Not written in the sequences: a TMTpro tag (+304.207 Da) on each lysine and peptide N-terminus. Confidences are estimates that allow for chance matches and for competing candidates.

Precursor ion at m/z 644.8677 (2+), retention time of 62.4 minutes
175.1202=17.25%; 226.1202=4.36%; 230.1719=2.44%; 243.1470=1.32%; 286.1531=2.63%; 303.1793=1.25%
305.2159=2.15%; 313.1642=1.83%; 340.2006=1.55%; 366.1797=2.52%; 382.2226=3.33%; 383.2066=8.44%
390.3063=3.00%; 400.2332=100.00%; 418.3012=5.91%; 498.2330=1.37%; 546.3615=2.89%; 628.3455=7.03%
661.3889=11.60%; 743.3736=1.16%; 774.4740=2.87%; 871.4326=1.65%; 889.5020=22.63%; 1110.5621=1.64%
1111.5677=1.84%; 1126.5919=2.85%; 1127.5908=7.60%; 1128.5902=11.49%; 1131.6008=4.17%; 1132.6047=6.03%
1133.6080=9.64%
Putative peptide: LQDIDPQR
How sure: high, 99%
Calculated mass: 1287.7108 Da | Mass error: +7.8 ppm | Bonds covered: 7 of 7 | Taxon: Mus musculus | Precursor neutral mass: 1287.721 Da | Order not fixed by the main ion series: none
Ions assigned:
400.2332,y3+
889.5020,b5+
175.1202,y1+
661.3889,b3+
383.2066,y3-NH3+
628.3455,y5+
418.3012,b1+
226.1202,internal-PQ
382.2226,y3-H2O+
390.3063,a1+
546.3615,b2+
774.4740,b4+
286.1531,y2-NH3+
305.2159,cleaved tag
871.4326,y7+
498.2330,y4-NH3+
303.1793,y2+
743.3736,y6+

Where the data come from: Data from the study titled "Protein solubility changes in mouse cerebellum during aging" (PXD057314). Organism of origin: Mus musculus. The protease used was trypsin. Setup: Orbitrap Exploris 480, HCD.